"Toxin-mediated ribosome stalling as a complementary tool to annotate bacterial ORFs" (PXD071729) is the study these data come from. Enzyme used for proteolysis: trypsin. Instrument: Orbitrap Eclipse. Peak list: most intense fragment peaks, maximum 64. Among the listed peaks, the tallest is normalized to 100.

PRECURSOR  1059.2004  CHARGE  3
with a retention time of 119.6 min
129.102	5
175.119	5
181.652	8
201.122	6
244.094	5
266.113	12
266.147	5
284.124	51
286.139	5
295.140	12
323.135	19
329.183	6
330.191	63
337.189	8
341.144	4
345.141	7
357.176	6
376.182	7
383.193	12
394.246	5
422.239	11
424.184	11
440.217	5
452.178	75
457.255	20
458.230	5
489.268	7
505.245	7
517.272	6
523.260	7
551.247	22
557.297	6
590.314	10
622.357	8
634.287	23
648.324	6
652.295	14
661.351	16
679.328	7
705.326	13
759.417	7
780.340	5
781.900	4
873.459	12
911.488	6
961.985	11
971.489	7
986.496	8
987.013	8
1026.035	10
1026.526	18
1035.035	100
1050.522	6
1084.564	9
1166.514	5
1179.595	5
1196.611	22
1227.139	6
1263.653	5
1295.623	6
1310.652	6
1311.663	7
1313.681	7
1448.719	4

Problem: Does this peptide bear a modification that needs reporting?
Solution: Yes: cyclisation to pyroglutamate on the N-terminus.

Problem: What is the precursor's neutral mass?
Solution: Taking the proton mass 1.00728 off the m/z and then multiplying by 3 gives 3174.579 Da.

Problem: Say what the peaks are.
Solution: y3 +NDK 376.18, y4 +L 489.27, y5 +T 590.31, y6 +A 661.35, y8 +HI 911.49, y11 +PGM 1196.61, y12 +N 1310.65, y19^2 986.50, y20^2 +P 1035.04, y21^2 +V 1084.56, y24^2 +GDI 1227.14, b3 +(pyro)-QGP 266.11, b4 +G 323.14, b5 +E 452.18, b6 +V 551.25, b7 +T 652.30, y1-H2O 129.10, y11-NH3 1179.60, y20-H2O^2 1026.04, y20-NH3^2 1026.53, b7-H2O 634.29, b8-H2O 705.33, b30-H2O^2 1448.72, a4 295.14, a5 424.18, int. VT 201.12, int. AGD 244.09, int. PGE 284.12, int. GEV 286.14, int. TLN 329.18, int. GPGE 341.14, int. TAGD 345.14, int. AGDI 357.18, int. PGEV 383.19, int. PPAGV 422.24, y12 13C 1311.66

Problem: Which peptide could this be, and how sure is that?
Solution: (pyro)-QGPGEVTAGDIVPPAGVTVHNPGMHIATLNDK
Conf.: secure, 99%

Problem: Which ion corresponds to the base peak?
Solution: The annotation at m/z 1035.035 is y20^2, which stands for the last 20 residues (PPAGVTVHNPGMHIATLNDK), charge 2+.